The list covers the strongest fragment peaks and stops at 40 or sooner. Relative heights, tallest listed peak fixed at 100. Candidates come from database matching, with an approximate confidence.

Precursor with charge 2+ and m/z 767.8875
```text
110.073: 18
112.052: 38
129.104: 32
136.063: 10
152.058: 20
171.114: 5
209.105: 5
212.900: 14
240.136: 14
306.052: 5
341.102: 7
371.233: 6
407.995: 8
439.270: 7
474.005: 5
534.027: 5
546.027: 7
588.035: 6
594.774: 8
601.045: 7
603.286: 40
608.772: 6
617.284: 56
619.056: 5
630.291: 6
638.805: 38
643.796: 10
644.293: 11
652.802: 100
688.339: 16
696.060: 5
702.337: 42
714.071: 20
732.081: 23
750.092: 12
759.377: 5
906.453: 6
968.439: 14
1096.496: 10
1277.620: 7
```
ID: KELEESHDQHAVL (almost certain, 99%)
Molecular formula: C65H103N19O24
Theoretical neutral mass: 1533.7423 Da
From protein: E3 ubiquitin-protein ligase HUWE1 (HUWE1, Q7Z6Z7)
Residues: 3865-3877
Order not fixed by the main ion series: K1-E2, S6-D8
Interpreted peaks:
439.270,y4
906.453,y8
1277.620,y11
371.233,b3
968.439,b8
1096.496,b9
617.284,b10(2+)
652.802,b11(2+)
702.337,b12(2+)
240.136,b2-H2O
608.772,b10-NH3(2+)
643.796,b11-H2O(2+)
644.293,b11-NH3(2+)
759.377,precursor-NH3(2+)
171.114,internal-AV
209.105,internal-HA
110.073,imm(H)

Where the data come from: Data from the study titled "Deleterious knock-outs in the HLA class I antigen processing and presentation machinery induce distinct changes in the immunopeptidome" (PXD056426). Organism(s): Homo sapiens. Sample details: strain: HAP1; material: cultured cells; extract: HLA class I immunopeptides (W6/32 immunoprecipitation). The peptides under study were measured in the absence of a protease digestion step. Acquired on Q Exactive HF with HCD.